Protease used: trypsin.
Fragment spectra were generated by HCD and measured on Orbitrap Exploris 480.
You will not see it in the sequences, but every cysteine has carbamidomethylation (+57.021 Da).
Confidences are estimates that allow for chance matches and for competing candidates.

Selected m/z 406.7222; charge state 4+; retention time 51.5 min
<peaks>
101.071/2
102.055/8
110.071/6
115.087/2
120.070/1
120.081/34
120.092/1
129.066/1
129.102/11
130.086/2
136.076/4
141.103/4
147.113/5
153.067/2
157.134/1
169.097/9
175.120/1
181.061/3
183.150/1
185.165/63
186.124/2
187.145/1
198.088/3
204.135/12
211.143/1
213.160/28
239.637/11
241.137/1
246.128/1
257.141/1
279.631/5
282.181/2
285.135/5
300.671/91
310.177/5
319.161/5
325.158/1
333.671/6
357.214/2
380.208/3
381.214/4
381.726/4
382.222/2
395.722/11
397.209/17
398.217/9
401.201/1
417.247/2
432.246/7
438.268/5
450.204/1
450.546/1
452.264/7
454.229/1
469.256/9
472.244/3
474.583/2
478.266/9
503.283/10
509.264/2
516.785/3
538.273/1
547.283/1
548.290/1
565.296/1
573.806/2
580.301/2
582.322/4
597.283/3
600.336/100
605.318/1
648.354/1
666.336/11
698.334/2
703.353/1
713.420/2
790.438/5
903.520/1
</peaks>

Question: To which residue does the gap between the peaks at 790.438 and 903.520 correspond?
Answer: The step is 113.082; leucine or isoleucine (L/I) has residue mass 113.084 and matches it.

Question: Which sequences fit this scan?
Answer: {"GKWHAPLIENPAYK": "99%"}

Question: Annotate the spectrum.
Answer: 102.055 [immonium E], 110.071 [immonium H], 129.102 [y1-H2O], 130.086 [y1-NH3], 136.076 [immonium Y], 147.113 [y1], 169.097 [b2-NH3], 186.124 [b2], 239.637 [y4++], 246.128 [b4-H2O++], 310.177 [y2], 381.214 [y3], 395.722 [b7++], 452.264 [b8++], 478.266 [y4], 509.264 [b4], 516.785 [b9++], 565.296 [b10-NH3++], 573.806 [b10++], 580.301 [b5], 790.438 [b7], 903.520 [b8]

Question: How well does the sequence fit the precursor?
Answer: The m/z calculates to 406.7215, so the error is +1.7 ppm.

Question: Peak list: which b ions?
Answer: b2, b4, b5, b7, b8, b9 and b10.

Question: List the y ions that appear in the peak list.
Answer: y1, y2, y3 and y4.